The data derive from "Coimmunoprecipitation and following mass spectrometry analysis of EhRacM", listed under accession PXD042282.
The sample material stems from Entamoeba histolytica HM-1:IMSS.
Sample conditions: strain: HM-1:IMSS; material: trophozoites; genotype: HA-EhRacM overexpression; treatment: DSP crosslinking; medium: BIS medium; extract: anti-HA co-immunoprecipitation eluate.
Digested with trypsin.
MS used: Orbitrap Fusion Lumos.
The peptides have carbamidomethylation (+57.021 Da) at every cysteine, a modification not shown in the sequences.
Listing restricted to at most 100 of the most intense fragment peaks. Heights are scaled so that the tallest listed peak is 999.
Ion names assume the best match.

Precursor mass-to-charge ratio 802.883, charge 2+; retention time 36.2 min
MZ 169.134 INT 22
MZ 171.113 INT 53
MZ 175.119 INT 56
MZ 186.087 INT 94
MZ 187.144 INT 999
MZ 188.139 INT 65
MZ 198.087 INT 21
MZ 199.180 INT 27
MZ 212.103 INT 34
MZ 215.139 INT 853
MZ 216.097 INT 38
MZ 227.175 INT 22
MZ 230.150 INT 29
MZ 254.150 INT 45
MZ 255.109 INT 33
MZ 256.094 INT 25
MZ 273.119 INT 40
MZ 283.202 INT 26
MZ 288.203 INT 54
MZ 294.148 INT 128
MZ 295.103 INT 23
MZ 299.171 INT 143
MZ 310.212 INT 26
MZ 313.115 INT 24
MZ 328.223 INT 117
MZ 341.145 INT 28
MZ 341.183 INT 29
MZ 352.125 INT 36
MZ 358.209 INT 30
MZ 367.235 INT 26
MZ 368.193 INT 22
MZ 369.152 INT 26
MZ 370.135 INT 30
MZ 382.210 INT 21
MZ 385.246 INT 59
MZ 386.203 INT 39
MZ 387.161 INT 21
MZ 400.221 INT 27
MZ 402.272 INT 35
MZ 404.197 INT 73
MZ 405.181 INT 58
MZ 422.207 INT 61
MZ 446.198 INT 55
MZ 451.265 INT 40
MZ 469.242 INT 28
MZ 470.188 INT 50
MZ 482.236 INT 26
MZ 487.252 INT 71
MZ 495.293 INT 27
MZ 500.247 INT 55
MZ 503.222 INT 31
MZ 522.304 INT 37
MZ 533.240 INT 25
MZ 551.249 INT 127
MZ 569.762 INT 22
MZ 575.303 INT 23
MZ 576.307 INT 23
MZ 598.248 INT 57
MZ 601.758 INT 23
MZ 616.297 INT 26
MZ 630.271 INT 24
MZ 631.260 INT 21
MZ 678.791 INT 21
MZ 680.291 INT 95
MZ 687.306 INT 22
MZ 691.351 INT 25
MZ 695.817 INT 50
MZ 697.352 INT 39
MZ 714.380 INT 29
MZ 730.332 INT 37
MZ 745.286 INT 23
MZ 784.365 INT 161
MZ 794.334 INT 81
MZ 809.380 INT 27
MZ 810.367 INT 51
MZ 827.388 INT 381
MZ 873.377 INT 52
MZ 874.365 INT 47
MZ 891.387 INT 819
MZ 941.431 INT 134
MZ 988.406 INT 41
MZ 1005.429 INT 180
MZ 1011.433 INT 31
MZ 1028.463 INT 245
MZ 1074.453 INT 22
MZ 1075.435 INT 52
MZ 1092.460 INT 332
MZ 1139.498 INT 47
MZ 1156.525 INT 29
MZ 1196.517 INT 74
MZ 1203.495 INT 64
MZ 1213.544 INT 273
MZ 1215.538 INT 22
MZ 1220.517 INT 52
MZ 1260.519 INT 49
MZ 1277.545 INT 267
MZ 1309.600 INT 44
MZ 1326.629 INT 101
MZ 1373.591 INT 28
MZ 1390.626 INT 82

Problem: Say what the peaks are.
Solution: 171.113 = internal-LG; 186.087 = internal-GQ; 187.144 = a2; 198.087 = internal-QS-H2O; 199.180 = internal-LL-CO; 212.103 = internal-NP; 215.139 = b2; 216.097 = internal-QS; 227.175 = internal-LL; 230.150 = y2-CH4SO; 255.109 = internal-GQS-H2O; 273.119 = internal-GQS; 294.148 = y2; 299.171 = internal-LGQ; 310.212 = b3-H2O; 328.223 = b3; 341.145 = internal-PNE; 358.209 = y3-CH4SO; 367.235 = b4-H2O; 385.246 = b4; 386.203 = internal-LGQS; 387.161 = internal-GQSN; 404.197 = y3-H2O; 405.181 = y3-NH3; 422.207 = y3; 446.198 = y7^2+; 470.188 = internal-PNEE; 487.252 = y4-CH4SO; 495.293 = b5-H2O; 503.222 = y8^2+; 533.240 = y4-H2O; 551.249 = y4; 598.248 = internal-PNEEQ; 601.758 = y10-H2O^2+; 616.297 = y5-CH4SO; 630.271 = y11-H2O^2+; 680.291 = y5; 687.306 = y12-NH3^2+; 695.817 = y12^2+; 697.352 = b7-NH3; 714.380 = b7; 730.332 = y6-CH4SO; 745.286 = internal-PNEEQM(ox); 794.334 = y6; 827.388 = y7-CH4SO; 873.377 = y7-H2O; 874.365 = y7-NH3; 891.387 = y7; 941.431 = y8-CH4SO; 988.406 = y8-NH3; 1005.429 = y8; 1028.463 = y9-CH4SO; 1074.453 = y9-H2O; 1075.435 = y9-NH3; 1092.460 = y9; 1156.525 = y10-CH4SO; 1203.495 = y10-NH3; 1213.544 = y11-CH4SO; 1220.517 = y10; 1260.519 = y11-NH3; 1277.545 = y11; 1326.629 = y12-CH4SO; 1373.591 = y12-NH3; 1390.626 = y12

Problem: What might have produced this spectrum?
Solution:
  TLLGQSNPNEEQM(ox)K (confidence 99%)

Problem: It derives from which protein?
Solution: Rho guanine nucleotide exchange factor, putative (EHI_039480, C4M8C8), residues 502 to 515.

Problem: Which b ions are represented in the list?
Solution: b2, b3, b4 and b7.